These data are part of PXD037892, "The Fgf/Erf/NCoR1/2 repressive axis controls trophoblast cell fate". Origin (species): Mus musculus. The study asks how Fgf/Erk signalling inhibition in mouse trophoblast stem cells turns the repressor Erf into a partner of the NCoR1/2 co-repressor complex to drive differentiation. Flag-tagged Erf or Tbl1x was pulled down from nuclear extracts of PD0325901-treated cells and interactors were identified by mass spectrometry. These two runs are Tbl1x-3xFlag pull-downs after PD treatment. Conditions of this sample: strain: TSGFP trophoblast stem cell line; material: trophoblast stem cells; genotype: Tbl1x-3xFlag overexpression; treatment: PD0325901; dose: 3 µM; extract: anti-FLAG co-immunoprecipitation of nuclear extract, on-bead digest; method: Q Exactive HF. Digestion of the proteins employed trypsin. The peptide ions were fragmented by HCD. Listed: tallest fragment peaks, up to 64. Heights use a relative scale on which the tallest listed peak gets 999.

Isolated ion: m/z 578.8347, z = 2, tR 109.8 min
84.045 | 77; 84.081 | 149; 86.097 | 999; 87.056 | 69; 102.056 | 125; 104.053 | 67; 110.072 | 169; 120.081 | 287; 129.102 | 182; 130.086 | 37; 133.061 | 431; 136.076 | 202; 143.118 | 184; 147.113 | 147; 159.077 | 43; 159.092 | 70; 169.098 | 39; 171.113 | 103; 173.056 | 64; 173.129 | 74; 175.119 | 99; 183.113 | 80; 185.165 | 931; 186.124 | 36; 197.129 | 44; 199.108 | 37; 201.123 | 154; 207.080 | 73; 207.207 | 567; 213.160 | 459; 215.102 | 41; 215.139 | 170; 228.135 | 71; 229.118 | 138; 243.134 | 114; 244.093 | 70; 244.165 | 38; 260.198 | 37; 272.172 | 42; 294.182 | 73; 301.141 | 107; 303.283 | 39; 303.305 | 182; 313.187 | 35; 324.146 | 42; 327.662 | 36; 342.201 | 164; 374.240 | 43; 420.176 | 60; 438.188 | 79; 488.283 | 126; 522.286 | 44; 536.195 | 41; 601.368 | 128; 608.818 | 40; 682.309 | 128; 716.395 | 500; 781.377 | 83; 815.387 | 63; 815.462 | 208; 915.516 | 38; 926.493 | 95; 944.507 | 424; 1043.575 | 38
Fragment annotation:
m/z 147.113: y1 +K
m/z 260.198: y2 +I
m/z 374.240: y3 +N
m/z 488.283: y4 +N
m/z 601.368: y5 +L
m/z 716.395: y6 +N[+0.9840]
m/z 815.462: y7 +V
m/z 944.507: y8 +E
m/z 1043.575: y9 +V
m/z 522.286: y9 2+
m/z 213.160: b2 +LV
m/z 342.201: b3 +E
m/z 129.102: y1-H2O
m/z 130.086: y1-NH3
m/z 926.493: y8-H2O
m/z 185.165: a2
m/z 201.123: int VE-CO
m/z 215.102: int VN[+0.9840]
m/z 228.135: int LN
m/z 229.118: int VE
m/z 84.045: immonium E-H2O
m/z 84.081: immonium K-NH3
m/z 86.097: immonium L/I
m/z 87.056: immonium N
m/z 102.056: immonium E
Proposed peptides:
- LVEVN[+0.9840]LNNIK	secure
Formula: C51H89N13O17 | Precursor error: +4.2 ppm | Share of listed intensity explained: 56% | Backbone bonds with an ion: 9 of 9 | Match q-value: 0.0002 | From protein: Tropomodulin-3 (Tmod3, Q9JHJ0) | Species: Mus musculus | Observed mass: 1155.655 Da | Residues the ladder does not order: none